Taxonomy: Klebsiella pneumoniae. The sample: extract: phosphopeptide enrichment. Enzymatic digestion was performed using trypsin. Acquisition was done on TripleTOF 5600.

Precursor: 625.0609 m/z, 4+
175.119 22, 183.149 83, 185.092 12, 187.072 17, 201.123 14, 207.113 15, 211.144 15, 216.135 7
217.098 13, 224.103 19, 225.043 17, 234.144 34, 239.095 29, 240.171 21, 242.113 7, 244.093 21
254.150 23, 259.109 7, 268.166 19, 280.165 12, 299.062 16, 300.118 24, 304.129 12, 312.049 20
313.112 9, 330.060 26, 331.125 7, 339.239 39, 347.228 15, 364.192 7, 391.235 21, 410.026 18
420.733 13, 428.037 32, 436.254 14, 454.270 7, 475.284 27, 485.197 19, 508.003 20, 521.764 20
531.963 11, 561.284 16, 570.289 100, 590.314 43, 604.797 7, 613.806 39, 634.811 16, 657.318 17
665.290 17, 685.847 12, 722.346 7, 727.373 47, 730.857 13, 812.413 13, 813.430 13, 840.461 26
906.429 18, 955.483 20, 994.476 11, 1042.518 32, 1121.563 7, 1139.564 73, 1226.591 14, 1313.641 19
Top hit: VGPISVGPSGGEFSSPSDLHDQLSK [firm]
Chemical formula: C108H169N29O39 | Error: +0.5 ppm | Intensity explained: 66% | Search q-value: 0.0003 | Neutral mass: 2496.214 Da | Residues whose order the peaks leave open: V1-P3, I4-S5, V6-E12, S24-K25
Peaks accounted for: 183.15 -> int. PI-CO | 185.09 -> int. PS | 187.07 -> int. GE | 201.12 -> int. IS | 211.14 -> int. PI | 216.14 -> y2-H2O | 224.10 -> int. GPS-H2O | 234.14 -> y2 | 242.11 -> int. GPS | 244.09 -> int. DQ | 254.15 -> b3 | 268.17 -> int. GPI | 300.12 -> int. PSD | 331.13 -> int. SGGE | 347.23 -> y3 | 364.19 -> y6++ | 420.73 -> y7++ | 436.25 -> b5-H2O | 454.27 -> b5 | 475.28 -> y4 | 521.76 -> y9++ | 561.28 -> y10-H2O++ | 570.29 -> y10++ | 590.31 -> y5 | 604.80 -> y11-H2O++ | 613.81 -> y11++ | 657.32 -> y12++ | 665.29 -> int. PSDLHD | 722.35 -> y13-NH3++ | 727.37 -> y6 | 730.86 -> y13++ | 840.46 -> y7 | 955.48 -> y8 | 1042.52 -> y9 | 1121.56 -> y10-H2O | 1139.56 -> y10 | 1226.59 -> y11 | 1313.64 -> y12